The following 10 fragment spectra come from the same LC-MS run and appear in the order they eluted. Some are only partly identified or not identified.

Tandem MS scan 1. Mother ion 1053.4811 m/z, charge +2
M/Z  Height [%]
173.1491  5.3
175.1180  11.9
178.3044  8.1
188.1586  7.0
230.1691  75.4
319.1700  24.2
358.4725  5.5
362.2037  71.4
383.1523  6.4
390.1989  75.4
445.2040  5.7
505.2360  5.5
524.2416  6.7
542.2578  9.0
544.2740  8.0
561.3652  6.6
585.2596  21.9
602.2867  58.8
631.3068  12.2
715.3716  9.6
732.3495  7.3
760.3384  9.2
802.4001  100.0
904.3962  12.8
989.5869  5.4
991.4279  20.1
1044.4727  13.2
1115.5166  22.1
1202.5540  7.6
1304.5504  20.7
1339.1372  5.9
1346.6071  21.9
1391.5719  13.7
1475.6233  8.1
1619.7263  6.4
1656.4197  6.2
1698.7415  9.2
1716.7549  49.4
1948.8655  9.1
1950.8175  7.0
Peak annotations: 175.12 -> y1, 319.17 -> y3, 505.24 -> y5, 602.29 -> y6, 715.37 -> y7, 802.40 -> y8, 1115.52 -> y11, 1202.55 -> y12, 1346.61 -> y14, 1716.75 -> y18, 390.20 -> b1, 544.27 -> b3, 631.31 -> b4, 760.34 -> b5, 904.40 -> b7, 991.43 -> b8, 1304.55 -> b11, 1391.57 -> b12, 585.26 -> y6-NH3, 1698.74 -> y18-H2O, 362.20 -> a1, 732.35 -> a5, 1044.47 -> precursor-H2O^2, 230.17 -> intact tag
Hits:
1. [+229.1629]-C[+57.0215]PGSEGSSPTDSIPGEGSR (prob. 0.99)
Modifications: a TMT 6/10/11-plex tag on the N-terminus and carbamidomethylation on C1
Calculated mass: 2104.9534 Da
Intensity explained: 86%
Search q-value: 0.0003
Precursor neutral mass: 2104.948 Da

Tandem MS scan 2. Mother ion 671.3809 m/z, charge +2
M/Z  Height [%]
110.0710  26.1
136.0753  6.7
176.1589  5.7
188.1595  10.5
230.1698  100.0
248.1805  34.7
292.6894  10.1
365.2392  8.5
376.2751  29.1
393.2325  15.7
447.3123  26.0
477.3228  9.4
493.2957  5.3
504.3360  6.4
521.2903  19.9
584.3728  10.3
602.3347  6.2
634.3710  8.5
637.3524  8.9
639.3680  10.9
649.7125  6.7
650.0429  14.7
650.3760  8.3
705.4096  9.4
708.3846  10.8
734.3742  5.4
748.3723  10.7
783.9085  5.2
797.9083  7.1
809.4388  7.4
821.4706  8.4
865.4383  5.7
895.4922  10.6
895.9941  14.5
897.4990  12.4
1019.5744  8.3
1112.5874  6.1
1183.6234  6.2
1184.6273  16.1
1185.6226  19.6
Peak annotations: 376.28 -> y1, 477.32 -> y2, 637.35 -> y3, 708.38 -> y4, 821.47 -> y5, 393.23 -> b1, 521.29 -> b2, 634.37 -> b3, 705.41 -> b4, 865.44 -> b5, 365.24 -> a1, 493.30 -> a2, 136.08 -> immonium Y, 230.17 -> intact tag
Hits:
1. [+229.1629]-YQLAC[+57.0215]TK[+229.1629] (prob. 0.99)
Modifications: a TMT 6/10/11-plex tag on the N-terminus, carbamidomethylation on C5 and a TMT 6/10/11-plex tag on K7
Calculated mass: 1340.7528 Da
Intensity explained: 45%
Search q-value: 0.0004
Precursor neutral mass: 1340.747 Da

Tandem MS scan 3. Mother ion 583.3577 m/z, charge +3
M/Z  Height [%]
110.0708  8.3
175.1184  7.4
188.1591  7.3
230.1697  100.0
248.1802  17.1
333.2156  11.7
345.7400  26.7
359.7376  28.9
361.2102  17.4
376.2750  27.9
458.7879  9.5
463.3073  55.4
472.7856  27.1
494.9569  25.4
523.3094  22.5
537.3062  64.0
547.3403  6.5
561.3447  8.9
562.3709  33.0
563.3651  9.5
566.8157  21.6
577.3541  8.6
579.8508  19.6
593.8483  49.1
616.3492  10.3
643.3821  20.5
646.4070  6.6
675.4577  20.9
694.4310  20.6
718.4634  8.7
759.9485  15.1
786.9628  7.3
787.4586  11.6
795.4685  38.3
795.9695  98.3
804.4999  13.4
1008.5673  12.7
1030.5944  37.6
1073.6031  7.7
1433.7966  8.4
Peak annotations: 376.28 -> y1, 463.31 -> y2, 562.37 -> y3, 675.46 -> y4, 804.50 -> y5, 1030.59 -> y7, 694.43 -> y8^2, 361.21 -> b1, 718.46 -> b2, 359.74 -> b2^2, 472.79 -> b4^2, 1073.60 -> b5, 537.31 -> b5^2, 593.85 -> b6^2, 643.38 -> b7^2, 333.22 -> a1, 577.35 -> precursor-H2O^3, 230.17 -> intact tag
Hits:
1. [+229.1629]-MK[+229.1629]PEELVSK[+229.1629] (prob. 0.99)
Modifications: a TMT 6/10/11-plex tag on the N-terminus, a TMT 6/10/11-plex tag on K2 and a TMT 6/10/11-plex tag on K9
Calculated mass: 1747.0522 Da
Intensity explained: 58%
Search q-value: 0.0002
Precursor neutral mass: 1747.051 Da

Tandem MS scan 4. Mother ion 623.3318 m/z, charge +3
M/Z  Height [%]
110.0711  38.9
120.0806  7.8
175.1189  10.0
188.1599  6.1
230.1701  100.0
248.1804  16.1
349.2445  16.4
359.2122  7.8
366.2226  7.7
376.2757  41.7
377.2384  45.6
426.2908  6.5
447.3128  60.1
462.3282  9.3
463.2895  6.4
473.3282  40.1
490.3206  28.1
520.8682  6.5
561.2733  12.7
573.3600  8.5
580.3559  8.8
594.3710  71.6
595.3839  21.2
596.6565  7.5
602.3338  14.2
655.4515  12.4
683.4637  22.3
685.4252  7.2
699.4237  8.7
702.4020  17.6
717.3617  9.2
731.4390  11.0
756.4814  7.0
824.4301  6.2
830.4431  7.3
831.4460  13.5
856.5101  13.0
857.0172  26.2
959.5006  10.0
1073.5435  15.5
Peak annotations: 376.28 -> y1, 447.31 -> y2, 731.44 -> y4, 366.22 -> y4^2, 426.29 -> b2-CH4SO, 573.36 -> b3-CH4SO, 702.40 -> b4-CH4SO, 831.45 -> b5-CH4SO, 959.50 -> b6-CH4SO, 1073.54 -> b7-CH4SO, 110.07 -> immonium H, 120.08 -> immonium F, 230.17 -> intact tag
Hits:
1. [+229.1629]-M[+15.9949]LFEEQNHFAK[+229.1629] (prob. 0.90)
Modifications: a TMT 6/10/11-plex tag on the N-terminus, oxidation on M1 and a TMT 6/10/11-plex tag on K11
Calculated mass: 1866.9704 Da
Intensity explained: 43%
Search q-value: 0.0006
Precursor neutral mass: 1866.974 Da
Apparently also in the isolation window: [+229.1629]-ESDGVLK[+229.1629]PLPK[+229.1629] [z=3] - 473.33 -> y2, 561.27 -> b3, 683.46 -> y4, 717.36 -> b5, 830.44 -> b6

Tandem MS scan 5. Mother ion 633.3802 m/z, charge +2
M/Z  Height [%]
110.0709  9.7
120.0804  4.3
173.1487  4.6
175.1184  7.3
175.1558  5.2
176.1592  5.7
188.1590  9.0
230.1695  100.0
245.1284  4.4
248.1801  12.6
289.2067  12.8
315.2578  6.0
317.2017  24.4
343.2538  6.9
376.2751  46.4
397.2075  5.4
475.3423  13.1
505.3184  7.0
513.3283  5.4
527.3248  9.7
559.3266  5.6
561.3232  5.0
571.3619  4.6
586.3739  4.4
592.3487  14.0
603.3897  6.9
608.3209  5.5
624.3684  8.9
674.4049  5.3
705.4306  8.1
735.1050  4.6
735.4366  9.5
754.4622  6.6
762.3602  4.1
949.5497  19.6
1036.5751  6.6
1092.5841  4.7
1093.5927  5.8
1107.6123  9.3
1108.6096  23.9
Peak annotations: 376.28 -> y1, 505.32 -> y2, 592.35 -> y3, 705.43 -> y4, 949.55 -> y6, 317.20 -> b1, 561.32 -> b3, 674.40 -> b4, 289.21 -> a1, 624.37 -> precursor-H2O^2, 120.08 -> immonium F, 230.17 -> intact tag
Hits:
1. [+229.1629]-SPFLSEK[+229.1629] (prob. 0.98)
Modifications: a TMT 6/10/11-plex tag on the N-terminus and a TMT 6/10/11-plex tag on K7
Calculated mass: 1264.7433 Da
Intensity explained: 55%
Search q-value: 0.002
Precursor neutral mass: 1264.746 Da

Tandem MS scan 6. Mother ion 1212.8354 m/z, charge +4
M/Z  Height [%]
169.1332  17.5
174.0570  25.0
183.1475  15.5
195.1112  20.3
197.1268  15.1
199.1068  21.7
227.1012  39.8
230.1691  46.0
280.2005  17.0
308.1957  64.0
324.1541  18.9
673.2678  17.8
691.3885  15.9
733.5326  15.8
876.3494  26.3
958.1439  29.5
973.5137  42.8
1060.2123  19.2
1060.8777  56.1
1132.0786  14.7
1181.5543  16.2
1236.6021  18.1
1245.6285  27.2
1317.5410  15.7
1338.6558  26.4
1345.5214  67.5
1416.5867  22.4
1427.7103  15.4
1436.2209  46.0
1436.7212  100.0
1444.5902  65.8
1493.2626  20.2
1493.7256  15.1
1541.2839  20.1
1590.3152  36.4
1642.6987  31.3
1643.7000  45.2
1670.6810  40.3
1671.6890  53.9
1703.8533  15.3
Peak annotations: 733.53 -> y2, 973.51 -> y13^2, 1436.22 -> y22^2, 1541.28 -> y24^2, 1060.21 -> y25^3, 174.06 -> b1, 876.35 -> b7, 1345.52 -> b11, 673.27 -> b11^2, 1444.59 -> b12, 1670.68 -> b14, 1236.60 -> y18-NH3^2, 1427.71 -> y22-NH3^2, 1317.54 -> a11, 1642.70 -> a14, 308.20 -> int PPL, 324.15 -> int PEP, 230.17 -> intact tag, 1436.72 -> y22^2 iso1, 1643.70 -> a14 iso1, 1671.69 -> b14 iso1
Hits:
1. [+42.0106]-MDTSENRPENEVPEPPLPVADQVSNDERPEGGAEEEEK[+229.1629]K[+229.1629] (prob. 0.60)
Precursor neutral mass: 4847.312 Da

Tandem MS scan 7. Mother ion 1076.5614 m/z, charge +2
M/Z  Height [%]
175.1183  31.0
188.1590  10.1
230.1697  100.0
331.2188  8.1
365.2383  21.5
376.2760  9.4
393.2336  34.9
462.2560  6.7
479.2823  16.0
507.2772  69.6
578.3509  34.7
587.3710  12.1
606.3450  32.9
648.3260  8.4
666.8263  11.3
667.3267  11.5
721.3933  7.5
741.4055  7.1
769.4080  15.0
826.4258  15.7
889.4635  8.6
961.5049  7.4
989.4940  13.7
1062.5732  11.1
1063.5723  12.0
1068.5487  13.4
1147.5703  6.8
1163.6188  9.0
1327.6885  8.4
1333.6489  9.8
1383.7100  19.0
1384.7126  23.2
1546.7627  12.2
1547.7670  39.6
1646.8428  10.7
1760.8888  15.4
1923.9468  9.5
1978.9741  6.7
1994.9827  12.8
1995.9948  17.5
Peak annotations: 175.12 -> y1, 721.39 -> y6, 1062.57 -> y10, 1163.62 -> y11, 1383.71 -> y13, 1546.76 -> y14, 393.23 -> b1, 507.28 -> b2, 606.35 -> b3, 769.41 -> b4, 826.43 -> b5, 989.49 -> b6, 1147.57 -> b8, 365.24 -> a1, 479.28 -> a2, 578.35 -> a3, 961.50 -> a6, 230.17 -> intact tag, 1063.57 -> y10 iso1, 1384.71 -> y13 iso1
Hits:
1. [+229.1629]-YNVYGYTGQGVFSNVVR (prob. 0.90)
Modifications: a TMT 6/10/11-plex tag on the N-terminus
Calculated mass: 2151.0952 Da
Intensity explained: 68%
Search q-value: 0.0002
Precursor neutral mass: 2151.108 Da

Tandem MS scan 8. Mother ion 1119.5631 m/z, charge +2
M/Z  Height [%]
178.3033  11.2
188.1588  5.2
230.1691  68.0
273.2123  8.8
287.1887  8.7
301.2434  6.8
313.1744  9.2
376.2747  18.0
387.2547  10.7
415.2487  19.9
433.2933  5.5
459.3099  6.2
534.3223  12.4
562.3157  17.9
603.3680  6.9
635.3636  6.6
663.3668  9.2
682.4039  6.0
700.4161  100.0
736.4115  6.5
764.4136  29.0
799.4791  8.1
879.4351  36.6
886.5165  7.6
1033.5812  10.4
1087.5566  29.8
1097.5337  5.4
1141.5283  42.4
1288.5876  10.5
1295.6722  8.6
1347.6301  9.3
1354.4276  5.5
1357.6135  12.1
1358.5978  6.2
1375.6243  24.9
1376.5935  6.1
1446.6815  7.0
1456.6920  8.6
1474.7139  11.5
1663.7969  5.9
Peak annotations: 376.27 -> y1, 287.19 -> b1, 415.25 -> b2, 562.32 -> b3, 663.37 -> b4, 764.41 -> b5, 879.44 -> b6, 1141.53 -> b8, 1288.59 -> b9, 1375.62 -> b10, 1474.71 -> b11, 459.31 -> y2-CH4SO, 700.42 -> y5-CH4SO, 799.48 -> y6-CH4SO, 886.52 -> y7-CH4SO, 1033.58 -> y8-CH4SO, 1295.67 -> y10-CH4SO, 1357.61 -> b10-H2O, 1358.60 -> b10-NH3, 1456.69 -> b11-H2O, 387.25 -> a2, 534.32 -> a3, 635.36 -> a4, 736.41 -> a5, 1347.63 -> a10, 1087.56 -> precursor-CH4SO^2, 230.17 -> intact tag
Hits:
1. [+229.1629]-GQFTTDFDFSVPGSM[+15.9949]K[+229.1629] (prob. 0.99)
Modifications: a TMT 6/10/11-plex tag on the N-terminus, oxidation on M15 and a TMT 6/10/11-plex tag on K16
Calculated mass: 2237.1080 Da
Intensity explained: 86%
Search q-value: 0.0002
Precursor neutral mass: 2237.112 Da

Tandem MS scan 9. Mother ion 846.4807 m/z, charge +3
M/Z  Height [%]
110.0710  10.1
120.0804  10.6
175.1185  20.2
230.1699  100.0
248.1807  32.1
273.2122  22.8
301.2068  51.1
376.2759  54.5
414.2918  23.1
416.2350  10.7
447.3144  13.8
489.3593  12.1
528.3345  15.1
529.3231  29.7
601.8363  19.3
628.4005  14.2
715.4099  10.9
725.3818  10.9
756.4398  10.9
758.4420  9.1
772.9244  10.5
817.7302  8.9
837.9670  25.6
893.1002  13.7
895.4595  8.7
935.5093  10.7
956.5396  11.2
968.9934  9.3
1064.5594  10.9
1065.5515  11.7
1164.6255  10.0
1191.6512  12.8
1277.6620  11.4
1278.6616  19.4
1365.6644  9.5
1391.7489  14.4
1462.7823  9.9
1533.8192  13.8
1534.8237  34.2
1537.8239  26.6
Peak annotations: 376.28 -> y1, 489.36 -> y2, 601.84 -> b6^2, 715.41 -> b8^2, 120.08 -> immonium F, 230.17 -> intact tag
Hits:
1. [+229.1629]-EEELK[+229.1629]DVQNMNFLLK[+229.1629] (prob. 0.90)
Modifications: a TMT 6/10/11-plex tag on the N-terminus, a TMT 6/10/11-plex tag on K5 and a TMT 6/10/11-plex tag on K15
Calculated mass: 2536.4179 Da
Intensity explained: 27%
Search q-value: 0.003
Precursor neutral mass: 2536.420 Da

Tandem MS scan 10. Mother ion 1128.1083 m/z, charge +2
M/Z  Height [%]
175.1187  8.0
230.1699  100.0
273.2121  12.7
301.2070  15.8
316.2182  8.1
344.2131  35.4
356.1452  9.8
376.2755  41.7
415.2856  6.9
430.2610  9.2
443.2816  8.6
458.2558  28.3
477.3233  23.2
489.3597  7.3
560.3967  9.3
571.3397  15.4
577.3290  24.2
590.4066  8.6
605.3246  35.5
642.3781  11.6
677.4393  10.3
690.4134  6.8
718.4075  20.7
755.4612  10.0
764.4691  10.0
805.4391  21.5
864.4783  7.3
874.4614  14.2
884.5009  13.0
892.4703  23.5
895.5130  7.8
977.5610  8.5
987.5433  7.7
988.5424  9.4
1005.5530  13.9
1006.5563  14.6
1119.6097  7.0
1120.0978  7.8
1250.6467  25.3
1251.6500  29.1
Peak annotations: 376.28 -> y1, 477.32 -> y2, 590.41 -> y3, 677.44 -> y4, 764.47 -> y5, 895.51 -> y6, 1250.65 -> y9, 344.21 -> b1, 458.26 -> b2, 605.32 -> b3, 718.41 -> b4, 805.44 -> b5, 892.47 -> b6, 1005.55 -> b7, 874.46 -> b6-H2O, 987.54 -> b7-H2O, 316.22 -> a1, 430.26 -> a2, 577.33 -> a3, 690.41 -> a4, 864.48 -> a6, 977.56 -> a7, 356.15 -> int PEE, 230.17 -> intact tag, 988.54 -> b7-H2O iso1, 1006.56 -> b7 iso1, 1251.65 -> y9 iso1
Hits:
1. [+229.1629]-NNFLSSLPEEMSSLTK[+229.1629] (prob. 0.99)
Modifications: a TMT 6/10/11-plex tag on the N-terminus and a TMT 6/10/11-plex tag on K16
Calculated mass: 2254.1921 Da
Intensity explained: 81%
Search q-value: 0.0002
Precursor neutral mass: 2254.202 Da
Apparently also in the isolation window: [+229.1629]-NVQALEIELQSQLALK[+229.1629] [z=2] - 443.28 -> b2, 489.36 -> y2, 560.40 -> y3, 571.34 -> b3, 642.38 -> b4, 755.46 -> b5, 884.50 -> b6

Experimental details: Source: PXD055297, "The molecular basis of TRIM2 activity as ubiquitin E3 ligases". Organisms in this study: Homo sapiens and Mus musculus. Enzymatic digestion was performed using trypsin. Fragmented by HCD.